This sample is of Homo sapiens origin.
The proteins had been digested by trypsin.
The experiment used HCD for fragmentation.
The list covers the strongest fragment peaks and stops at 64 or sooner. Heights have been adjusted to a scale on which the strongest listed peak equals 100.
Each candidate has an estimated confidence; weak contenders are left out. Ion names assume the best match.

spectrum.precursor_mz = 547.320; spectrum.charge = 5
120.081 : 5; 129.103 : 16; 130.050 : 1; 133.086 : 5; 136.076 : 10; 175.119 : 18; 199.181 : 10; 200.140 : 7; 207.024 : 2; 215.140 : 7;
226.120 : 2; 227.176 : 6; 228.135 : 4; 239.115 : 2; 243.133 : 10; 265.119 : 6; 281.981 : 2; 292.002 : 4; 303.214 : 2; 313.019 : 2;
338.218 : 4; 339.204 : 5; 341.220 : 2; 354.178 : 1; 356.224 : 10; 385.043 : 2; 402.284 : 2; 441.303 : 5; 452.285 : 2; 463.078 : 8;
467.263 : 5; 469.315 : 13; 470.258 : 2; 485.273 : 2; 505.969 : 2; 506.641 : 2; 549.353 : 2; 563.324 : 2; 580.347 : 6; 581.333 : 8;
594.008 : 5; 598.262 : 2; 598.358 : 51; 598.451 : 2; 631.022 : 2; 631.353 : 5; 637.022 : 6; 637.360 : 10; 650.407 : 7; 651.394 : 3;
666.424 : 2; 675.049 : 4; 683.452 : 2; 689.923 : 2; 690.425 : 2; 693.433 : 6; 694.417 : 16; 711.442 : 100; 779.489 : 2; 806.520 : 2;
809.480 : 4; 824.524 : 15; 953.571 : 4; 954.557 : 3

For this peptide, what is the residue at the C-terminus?
Residue: arginine (R).

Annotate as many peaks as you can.
120.081 immonium F, 136.076 immonium Y, 175.119 y1+, 199.181 int(LL-CO), 200.140 int(NL-CO), 215.140 int(LE-CO), 226.120 b2-NH3+, 227.176 int(LL), 228.135 int(NL), 239.115 int(TH), 243.133 int(LE), 265.119 int(YT), 303.214 y2+, 338.218 b3-H2O+, 339.204 b3-NH3+, 341.220 int(NLL), 402.284 y3+, 452.285 b4-NH3+, 469.315 b4+, 505.969 y12+++, 549.353 y4+, 580.347 b5-H2O+, 581.333 b5-NH3+, 594.008 y14+++, 598.358 b5+, 637.022 y15+++, 637.360 y15+++ isotope, 689.923 y11++, 690.425 y11++ isotope, 693.433 b6-H2O+, 694.417 b6-NH3+, 711.442 b6+, 806.520 b7-H2O+, 824.524 b7+, 953.571 b8+

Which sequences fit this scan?
KNLLELIEYTHMLRVTKTFVKR [0.99]